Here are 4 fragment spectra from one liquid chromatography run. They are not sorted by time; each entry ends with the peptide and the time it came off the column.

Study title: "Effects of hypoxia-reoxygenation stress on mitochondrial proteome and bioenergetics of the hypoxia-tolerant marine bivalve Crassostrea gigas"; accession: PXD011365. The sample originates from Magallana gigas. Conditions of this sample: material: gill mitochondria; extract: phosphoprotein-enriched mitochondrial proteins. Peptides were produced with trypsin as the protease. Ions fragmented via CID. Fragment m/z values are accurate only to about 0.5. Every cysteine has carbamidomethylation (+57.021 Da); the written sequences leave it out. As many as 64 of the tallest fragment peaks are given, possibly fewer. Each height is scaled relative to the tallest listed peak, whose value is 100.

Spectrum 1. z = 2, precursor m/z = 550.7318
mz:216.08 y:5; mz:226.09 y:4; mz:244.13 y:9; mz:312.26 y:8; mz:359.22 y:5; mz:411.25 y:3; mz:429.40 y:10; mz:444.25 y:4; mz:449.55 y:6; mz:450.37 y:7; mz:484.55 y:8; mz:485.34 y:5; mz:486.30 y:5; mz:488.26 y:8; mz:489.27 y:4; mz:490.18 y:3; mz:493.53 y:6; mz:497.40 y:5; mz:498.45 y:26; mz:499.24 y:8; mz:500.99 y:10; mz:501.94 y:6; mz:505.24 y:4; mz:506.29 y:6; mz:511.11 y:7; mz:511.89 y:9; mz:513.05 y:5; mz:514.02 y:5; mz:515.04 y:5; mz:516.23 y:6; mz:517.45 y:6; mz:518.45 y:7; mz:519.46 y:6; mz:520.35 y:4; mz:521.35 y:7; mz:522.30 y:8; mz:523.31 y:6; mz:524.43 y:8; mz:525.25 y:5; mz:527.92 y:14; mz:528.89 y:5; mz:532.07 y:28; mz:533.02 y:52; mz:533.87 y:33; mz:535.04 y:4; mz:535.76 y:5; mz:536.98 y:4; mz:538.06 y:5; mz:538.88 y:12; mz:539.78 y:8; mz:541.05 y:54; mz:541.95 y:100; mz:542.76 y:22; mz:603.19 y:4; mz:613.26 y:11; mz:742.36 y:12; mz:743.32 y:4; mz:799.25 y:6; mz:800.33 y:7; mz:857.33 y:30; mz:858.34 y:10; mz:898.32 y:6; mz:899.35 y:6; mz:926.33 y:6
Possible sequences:
1. NEDEDSVHR 99%
Identified fragments:
mz:216.08 y:5 assignment:a(2); mz:226.09 y:4 assignment:b(2)-H2O; mz:244.13 y:9 assignment:b(2); mz:312.26 y:8 assignment:y(2); mz:359.22 y:5 assignment:b(3); mz:411.25 y:3 assignment:y(3); mz:429.40 y:10 assignment:y(7) 2+; mz:444.25 y:4 assignment:?; mz:449.55 y:6 assignment:?; mz:450.37 y:7 assignment:?; mz:484.55 y:8 assignment:?; mz:485.34 y:5 assignment:?; mz:486.30 y:5 assignment:?; mz:488.26 y:8 assignment:b(4); mz:489.27 y:4 assignment:?; mz:490.18 y:3 assignment:?; mz:493.53 y:6 assignment:?; mz:497.40 y:5 assignment:?; mz:498.45 y:26 assignment:y(4); mz:499.24 y:8 assignment:?; mz:500.99 y:10 assignment:?; mz:501.94 y:6 assignment:?; mz:505.24 y:4 assignment:?; mz:506.29 y:6 assignment:?; mz:511.11 y:7 assignment:?; mz:511.89 y:9 assignment:?; mz:513.05 y:5 assignment:?; mz:514.02 y:5 assignment:?; mz:515.04 y:5 assignment:?; mz:516.23 y:6 assignment:?; mz:517.45 y:6 assignment:?; mz:518.45 y:7 assignment:?; mz:519.46 y:6 assignment:?; mz:520.35 y:4 assignment:?; mz:521.35 y:7 assignment:?; mz:522.30 y:8 assignment:?; mz:523.31 y:6 assignment:?; mz:524.43 y:8 assignment:?; mz:525.25 y:5 assignment:?; mz:527.92 y:14 assignment:?; mz:528.89 y:5 assignment:?; mz:532.07 y:28 assignment:?; mz:533.02 y:52 assignment:?; mz:533.87 y:33 assignment:?; mz:535.04 y:4 assignment:?; mz:535.76 y:5 assignment:?; mz:536.98 y:4 assignment:?; mz:538.06 y:5 assignment:?; mz:538.88 y:12 assignment:?; mz:539.78 y:8 assignment:?; mz:541.05 y:54 assignment:?; mz:541.95 y:100 assignment:p-H2O 2+; mz:542.76 y:22 assignment:?; mz:603.19 y:4 assignment:b(5); mz:613.26 y:11 assignment:y(5); mz:742.36 y:12 assignment:y(6); mz:743.32 y:4 assignment:y(6) isotope; mz:799.25 y:6 assignment:?; mz:800.33 y:7 assignment:?; mz:857.33 y:30 assignment:y(7); mz:858.34 y:10 assignment:y(7) isotope; mz:898.32 y:6 assignment:?; mz:899.35 y:6 assignment:?; mz:926.33 y:6 assignment:b(8)
RT (min): 8.4

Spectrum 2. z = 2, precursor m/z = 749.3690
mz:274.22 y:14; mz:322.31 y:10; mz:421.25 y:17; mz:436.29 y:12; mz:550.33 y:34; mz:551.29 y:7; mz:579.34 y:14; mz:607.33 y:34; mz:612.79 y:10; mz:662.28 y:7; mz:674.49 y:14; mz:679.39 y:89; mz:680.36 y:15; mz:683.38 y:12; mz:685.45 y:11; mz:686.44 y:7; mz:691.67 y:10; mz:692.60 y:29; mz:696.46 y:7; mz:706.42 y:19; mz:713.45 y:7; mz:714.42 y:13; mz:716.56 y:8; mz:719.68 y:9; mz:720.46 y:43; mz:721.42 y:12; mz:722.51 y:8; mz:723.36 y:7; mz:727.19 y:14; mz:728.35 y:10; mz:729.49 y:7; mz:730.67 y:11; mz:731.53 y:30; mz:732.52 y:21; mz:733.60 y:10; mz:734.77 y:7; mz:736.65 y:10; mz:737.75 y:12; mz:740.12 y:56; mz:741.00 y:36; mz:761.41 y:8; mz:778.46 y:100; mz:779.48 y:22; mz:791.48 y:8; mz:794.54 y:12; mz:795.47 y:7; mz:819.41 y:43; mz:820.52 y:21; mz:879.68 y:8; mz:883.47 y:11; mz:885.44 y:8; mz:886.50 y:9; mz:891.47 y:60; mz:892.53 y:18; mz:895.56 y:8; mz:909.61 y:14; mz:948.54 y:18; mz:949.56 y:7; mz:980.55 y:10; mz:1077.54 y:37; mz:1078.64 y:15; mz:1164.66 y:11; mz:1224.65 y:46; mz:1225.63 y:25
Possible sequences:
1. ICFWLVENNFR 99%
Identified fragments:
mz:274.22 y:14 assignment:b(2); mz:322.31 y:10 assignment:y(2); mz:421.25 y:17 assignment:b(3); mz:436.29 y:12 assignment:y(3); mz:550.33 y:34 assignment:y(4); mz:551.29 y:7 assignment:y(4) isotope; mz:579.34 y:14 assignment:a(4); mz:607.33 y:34 assignment:b(4); mz:612.79 y:10 assignment:y(9) 2+; mz:662.28 y:7 assignment:y(5)-NH3; mz:674.49 y:14 assignment:?; mz:679.39 y:89 assignment:y(5); mz:680.36 y:15 assignment:y(5) isotope; mz:683.38 y:12 assignment:?; mz:685.45 y:11 assignment:?; mz:686.44 y:7 assignment:?; mz:691.67 y:10 assignment:?; mz:692.60 y:29 assignment:?; mz:696.46 y:7 assignment:?; mz:706.42 y:19 assignment:?; mz:713.45 y:7 assignment:?; mz:714.42 y:13 assignment:?; mz:716.56 y:8 assignment:?; mz:719.68 y:9 assignment:?; mz:720.46 y:43 assignment:b(5); mz:721.42 y:12 assignment:b(5) isotope; mz:722.51 y:8 assignment:?; mz:723.36 y:7 assignment:?; mz:727.19 y:14 assignment:?; mz:728.35 y:10 assignment:?; mz:729.49 y:7 assignment:?; mz:730.67 y:11 assignment:?; mz:731.53 y:30 assignment:?; mz:732.52 y:21 assignment:?; mz:733.60 y:10 assignment:?; mz:734.77 y:7 assignment:?; mz:736.65 y:10 assignment:?; mz:737.75 y:12 assignment:?; mz:740.12 y:56 assignment:p-H2O 2+; mz:741.00 y:36 assignment:?; mz:761.41 y:8 assignment:y(6)-NH3; mz:778.46 y:100 assignment:y(6); mz:779.48 y:22 assignment:y(6) isotope; mz:791.48 y:8 assignment:a(6); mz:794.54 y:12 assignment:?; mz:795.47 y:7 assignment:?; mz:819.41 y:43 assignment:b(6); mz:820.52 y:21 assignment:b(6) isotope; mz:879.68 y:8 assignment:?; mz:883.47 y:11 assignment:?; mz:885.44 y:8 assignment:?; mz:886.50 y:9 assignment:?; mz:891.47 y:60 assignment:y(7); mz:892.53 y:18 assignment:y(7) isotope; mz:895.56 y:8 assignment:?; mz:909.61 y:14 assignment:?; mz:948.54 y:18 assignment:b(7); mz:949.56 y:7 assignment:b(7) isotope; mz:980.55 y:10 assignment:?; mz:1077.54 y:37 assignment:y(8); mz:1078.64 y:15 assignment:y(8) isotope; mz:1164.66 y:11 assignment:?; mz:1224.65 y:46 assignment:y(9); mz:1225.63 y:25 assignment:y(9) isotope
RT (min): 133.0

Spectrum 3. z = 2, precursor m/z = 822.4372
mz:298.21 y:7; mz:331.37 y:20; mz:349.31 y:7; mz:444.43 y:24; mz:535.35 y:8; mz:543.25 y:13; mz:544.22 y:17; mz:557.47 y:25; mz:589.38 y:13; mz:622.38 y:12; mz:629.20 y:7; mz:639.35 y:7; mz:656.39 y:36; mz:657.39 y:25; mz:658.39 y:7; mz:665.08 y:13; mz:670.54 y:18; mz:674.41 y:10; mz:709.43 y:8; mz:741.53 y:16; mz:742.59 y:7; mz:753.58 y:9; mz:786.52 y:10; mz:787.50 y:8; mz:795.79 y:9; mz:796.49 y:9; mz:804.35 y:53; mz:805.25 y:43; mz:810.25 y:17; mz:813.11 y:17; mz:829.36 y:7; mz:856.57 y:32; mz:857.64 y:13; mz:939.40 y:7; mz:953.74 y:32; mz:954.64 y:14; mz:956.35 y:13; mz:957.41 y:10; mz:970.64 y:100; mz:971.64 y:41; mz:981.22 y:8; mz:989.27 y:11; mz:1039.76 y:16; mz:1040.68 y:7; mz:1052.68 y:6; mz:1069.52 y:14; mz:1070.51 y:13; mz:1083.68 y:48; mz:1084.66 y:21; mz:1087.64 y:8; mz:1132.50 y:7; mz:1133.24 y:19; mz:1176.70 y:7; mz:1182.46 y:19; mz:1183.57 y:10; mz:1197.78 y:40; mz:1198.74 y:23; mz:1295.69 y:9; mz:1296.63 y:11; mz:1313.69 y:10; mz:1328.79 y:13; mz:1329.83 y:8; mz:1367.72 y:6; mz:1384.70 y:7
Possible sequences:
1. EGEMNLNDALLLAIK 99%
Identified fragments:
mz:298.21 y:7 assignment:b(3)-H2O; mz:331.37 y:20 assignment:y(3); mz:349.31 y:7 assignment:?; mz:444.43 y:24 assignment:y(4); mz:535.35 y:8 assignment:?; mz:543.25 y:13 assignment:b(5)-H2O; mz:544.22 y:17 assignment:b(5)-NH3; mz:557.47 y:25 assignment:y(5); mz:589.38 y:13 assignment:?; mz:622.38 y:12 assignment:?; mz:629.20 y:7 assignment:?; mz:639.35 y:7 assignment:?; mz:656.39 y:36 assignment:b(6)-H2O; mz:657.39 y:25 assignment:?; mz:658.39 y:7 assignment:?; mz:665.08 y:13 assignment:y(12) 2+; mz:670.54 y:18 assignment:y(6); mz:674.41 y:10 assignment:b(6); mz:709.43 y:8 assignment:?; mz:741.53 y:16 assignment:y(7); mz:742.59 y:7 assignment:y(7) isotope; mz:753.58 y:9 assignment:?; mz:786.52 y:10 assignment:?; mz:787.50 y:8 assignment:?; mz:795.79 y:9 assignment:?; mz:796.49 y:9 assignment:?; mz:804.35 y:53 assignment:?; mz:805.25 y:43 assignment:?; mz:810.25 y:17 assignment:?; mz:813.11 y:17 assignment:?; mz:829.36 y:7 assignment:?; mz:856.57 y:32 assignment:y(8); mz:857.64 y:13 assignment:y(8) isotope; mz:939.40 y:7 assignment:?; mz:953.74 y:32 assignment:?; mz:954.64 y:14 assignment:?; mz:956.35 y:13 assignment:b(9)-H2O; mz:957.41 y:10 assignment:?; mz:970.64 y:100 assignment:y(9); mz:971.64 y:41 assignment:y(9) isotope; mz:981.22 y:8 assignment:?; mz:989.27 y:11 assignment:?; mz:1039.76 y:16 assignment:?; mz:1040.68 y:7 assignment:?; mz:1052.68 y:6 assignment:?; mz:1069.52 y:14 assignment:b(10)-H2O; mz:1070.51 y:13 assignment:?; mz:1083.68 y:48 assignment:y(10); mz:1084.66 y:21 assignment:y(10) isotope; mz:1087.64 y:8 assignment:b(10); mz:1132.50 y:7 assignment:?; mz:1133.24 y:19 assignment:?; mz:1176.70 y:7 assignment:?; mz:1182.46 y:19 assignment:?; mz:1183.57 y:10 assignment:?; mz:1197.78 y:40 assignment:y(11); mz:1198.74 y:23 assignment:y(11) isotope; mz:1295.69 y:9 assignment:b(12)-H2O; mz:1296.63 y:11 assignment:b(12)-NH3; mz:1313.69 y:10 assignment:b(12); mz:1328.79 y:13 assignment:y(12); mz:1329.83 y:8 assignment:y(12) isotope; mz:1367.72 y:6 assignment:b(13)-NH3; mz:1384.70 y:7 assignment:b(13)
RT (min): 144.1

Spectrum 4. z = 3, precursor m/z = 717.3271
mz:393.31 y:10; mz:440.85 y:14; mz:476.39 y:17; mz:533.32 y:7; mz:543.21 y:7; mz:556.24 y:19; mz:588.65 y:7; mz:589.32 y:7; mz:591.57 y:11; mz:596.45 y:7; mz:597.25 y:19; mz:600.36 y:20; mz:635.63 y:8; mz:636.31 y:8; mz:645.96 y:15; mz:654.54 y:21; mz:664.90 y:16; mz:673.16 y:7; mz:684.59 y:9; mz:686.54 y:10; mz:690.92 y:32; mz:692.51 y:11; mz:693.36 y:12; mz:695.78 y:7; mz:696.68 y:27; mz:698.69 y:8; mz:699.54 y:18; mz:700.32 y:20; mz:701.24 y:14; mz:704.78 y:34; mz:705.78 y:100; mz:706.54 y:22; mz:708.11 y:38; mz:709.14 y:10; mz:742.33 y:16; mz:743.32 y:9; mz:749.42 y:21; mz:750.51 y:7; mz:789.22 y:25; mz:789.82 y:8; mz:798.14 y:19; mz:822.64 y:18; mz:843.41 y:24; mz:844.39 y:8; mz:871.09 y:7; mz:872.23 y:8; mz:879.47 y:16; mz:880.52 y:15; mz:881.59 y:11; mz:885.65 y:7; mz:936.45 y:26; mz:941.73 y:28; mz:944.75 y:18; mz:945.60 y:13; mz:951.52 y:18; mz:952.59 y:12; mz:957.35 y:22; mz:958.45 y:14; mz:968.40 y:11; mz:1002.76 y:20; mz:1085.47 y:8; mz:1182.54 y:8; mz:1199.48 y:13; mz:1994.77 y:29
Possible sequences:
1. LHISPSNMANQNTGEYMDK 99%
Identified fragments:
mz:393.31 y:10 assignment:y(3); mz:440.85 y:14 assignment:b(8) 2+; mz:476.39 y:17 assignment:b(9) 2+; mz:533.32 y:7 assignment:b(10) 2+; mz:543.21 y:7 assignment:y(9) 2+; mz:556.24 y:19 assignment:y(4); mz:588.65 y:7 assignment:?; mz:589.32 y:7 assignment:?; mz:591.57 y:11 assignment:?; mz:596.45 y:7 assignment:?; mz:597.25 y:19 assignment:b(11) 2+; mz:600.36 y:20 assignment:y(10) 2+; mz:635.63 y:8 assignment:y(11) 2+; mz:636.31 y:8 assignment:?; mz:645.96 y:15 assignment:?; mz:654.54 y:21 assignment:b(12) 2+; mz:664.90 y:16 assignment:?; mz:673.16 y:7 assignment:?; mz:684.59 y:9 assignment:?; mz:686.54 y:10 assignment:?; mz:690.92 y:32 assignment:?; mz:692.51 y:11 assignment:y(12)-H2O 2+; mz:693.36 y:12 assignment:?; mz:695.78 y:7 assignment:b(13)-H2O 2+; mz:696.68 y:27 assignment:?; mz:698.69 y:8 assignment:?; mz:699.54 y:18 assignment:?; mz:700.32 y:20 assignment:?; mz:701.24 y:14 assignment:?; mz:704.78 y:34 assignment:b(13) 2+; mz:705.78 y:100 assignment:?; mz:706.54 y:22 assignment:?; mz:708.11 y:38 assignment:?; mz:709.14 y:10 assignment:?; mz:742.33 y:16 assignment:y(6); mz:743.32 y:9 assignment:y(6) isotope; mz:749.42 y:21 assignment:b(7); mz:750.51 y:7 assignment:b(7) isotope; mz:789.22 y:25 assignment:?; mz:789.82 y:8 assignment:?; mz:798.14 y:19 assignment:b(15) 2+; mz:822.64 y:18 assignment:?; mz:843.41 y:24 assignment:y(7); mz:844.39 y:8 assignment:y(7) isotope; mz:871.09 y:7 assignment:?; mz:872.23 y:8 assignment:?; mz:879.47 y:16 assignment:b(16) 2+; mz:880.52 y:15 assignment:?; mz:881.59 y:11 assignment:?; mz:885.65 y:7 assignment:?; mz:936.45 y:26 assignment:?; mz:941.73 y:28 assignment:?; mz:944.75 y:18 assignment:b(17) 2+; mz:945.60 y:13 assignment:?; mz:951.52 y:18 assignment:b(9); mz:952.59 y:12 assignment:b(9) isotope; mz:957.35 y:22 assignment:y(8); mz:958.45 y:14 assignment:y(8) isotope; mz:968.40 y:11 assignment:?; mz:1002.76 y:20 assignment:b(18) 2+; mz:1085.47 y:8 assignment:y(9); mz:1182.54 y:8 assignment:y(10)-NH3; mz:1199.48 y:13 assignment:y(10); mz:1994.77 y:29 assignment:?
RT (min): 65.1